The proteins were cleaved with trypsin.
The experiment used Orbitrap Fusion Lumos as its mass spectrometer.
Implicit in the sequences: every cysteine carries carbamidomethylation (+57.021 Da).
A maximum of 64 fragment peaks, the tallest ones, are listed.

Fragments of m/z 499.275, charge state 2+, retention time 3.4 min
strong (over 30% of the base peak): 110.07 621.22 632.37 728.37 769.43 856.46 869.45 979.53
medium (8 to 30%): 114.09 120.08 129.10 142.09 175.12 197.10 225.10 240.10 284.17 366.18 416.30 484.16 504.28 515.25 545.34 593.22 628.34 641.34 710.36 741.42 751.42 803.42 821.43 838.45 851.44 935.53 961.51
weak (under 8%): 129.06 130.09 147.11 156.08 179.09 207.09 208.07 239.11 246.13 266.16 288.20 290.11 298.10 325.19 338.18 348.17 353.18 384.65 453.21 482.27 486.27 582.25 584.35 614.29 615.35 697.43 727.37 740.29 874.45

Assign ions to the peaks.
* 147.11 = y1 +K
* 416.30 = y3 +LR
* 545.34 = y4 +E
* 632.37 = y5 +S
* 769.43 = y6 +H
* 856.46 = y7 +S
* 142.09 = b1 +[Acetyl]-V
* 366.18 = b3 +SH
* 453.21 = b4 +S
* 582.25 = b5 +E
* 851.44 = b7 +LR
* 129.10 = y1-H2O
* 130.09 = y1-NH3
* 615.35 = y5-NH3
* 751.42 = y6-H2O
* 838.45 = y7-H2O
* 114.09 = a1
* 338.18 = a3
* 197.10 = int(SH-CO)
* 207.09 = int(SH-H2O)
* 225.10 = int(SH)
* 486.27 = int(SELR)
* 110.07 = H immonium

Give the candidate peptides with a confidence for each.
1. [Acetyl]-VSHSELRK	99%